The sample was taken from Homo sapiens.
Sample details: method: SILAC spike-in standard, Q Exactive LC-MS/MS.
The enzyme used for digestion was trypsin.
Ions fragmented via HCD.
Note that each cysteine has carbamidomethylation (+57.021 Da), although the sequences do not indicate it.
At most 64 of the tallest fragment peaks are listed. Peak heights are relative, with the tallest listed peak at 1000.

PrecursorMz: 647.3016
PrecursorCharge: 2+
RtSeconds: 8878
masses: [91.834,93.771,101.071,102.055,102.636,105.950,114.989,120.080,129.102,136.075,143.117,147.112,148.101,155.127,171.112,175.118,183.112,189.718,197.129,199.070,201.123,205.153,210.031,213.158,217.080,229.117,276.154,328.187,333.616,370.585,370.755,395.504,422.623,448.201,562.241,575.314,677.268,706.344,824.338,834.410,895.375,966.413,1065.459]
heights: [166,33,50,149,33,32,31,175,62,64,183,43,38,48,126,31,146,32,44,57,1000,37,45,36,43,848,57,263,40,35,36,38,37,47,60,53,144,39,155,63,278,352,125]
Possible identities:
  DLVAAFDNGDQ[+0.9840]K, probability 0.99
Modified residues: deamidation on Q11 | Chemical formula: C55H84N14O22 | Calculated monoisotopic mass: 1292.5885 Da | Precursor error: +0.1 ppm | Share of listed intensity explained: 71% | Backbone bonds with an ion: 9 of 11 | Taxon: Homo sapiens | Stretches of unproven order: D1-L2, G9-D10
Marked peaks:
mz,ion
120.080,imm(F)
129.102,y1-H2O
143.117,int. VA-CO
147.112,y1
171.112,int. VA
201.123,a2
213.158,int. LV
229.117,b2
276.154,y2
328.187,b3
448.201,y4
562.241,y5
677.268,y6
824.338,y7
895.375,y8
966.413,y9